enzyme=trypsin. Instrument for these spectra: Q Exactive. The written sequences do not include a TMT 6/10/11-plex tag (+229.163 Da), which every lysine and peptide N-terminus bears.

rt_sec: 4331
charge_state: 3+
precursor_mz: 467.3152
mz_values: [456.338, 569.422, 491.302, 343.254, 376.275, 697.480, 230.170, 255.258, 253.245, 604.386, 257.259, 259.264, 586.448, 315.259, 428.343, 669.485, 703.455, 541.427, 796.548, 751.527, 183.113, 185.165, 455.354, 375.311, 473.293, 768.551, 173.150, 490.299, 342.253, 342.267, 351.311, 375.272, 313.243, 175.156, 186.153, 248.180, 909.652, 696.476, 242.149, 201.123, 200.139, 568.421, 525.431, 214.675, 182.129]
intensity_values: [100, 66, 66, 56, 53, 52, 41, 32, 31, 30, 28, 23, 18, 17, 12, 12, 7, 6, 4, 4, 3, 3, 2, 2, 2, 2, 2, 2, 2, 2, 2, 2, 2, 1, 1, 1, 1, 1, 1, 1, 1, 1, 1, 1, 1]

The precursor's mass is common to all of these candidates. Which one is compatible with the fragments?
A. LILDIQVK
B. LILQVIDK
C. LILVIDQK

Option: B; peptide: LILQVIDK.

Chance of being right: 99%
Annotated peaks: 456.338 -> b2 | 569.422 -> b3 | 491.302 -> y2 | 343.254 -> b1 | 376.275 -> y1 | 697.480 -> b4 | 230.170 -> intact tag | 604.386 -> y3 | 315.259 -> a1 | 428.343 -> a2 | 669.485 -> a4 | 703.455 -> y4 | 541.427 -> a3 | 796.548 -> b5 | 473.293 -> y2-H2O | 768.551 -> a5 | 242.149 -> LQ internal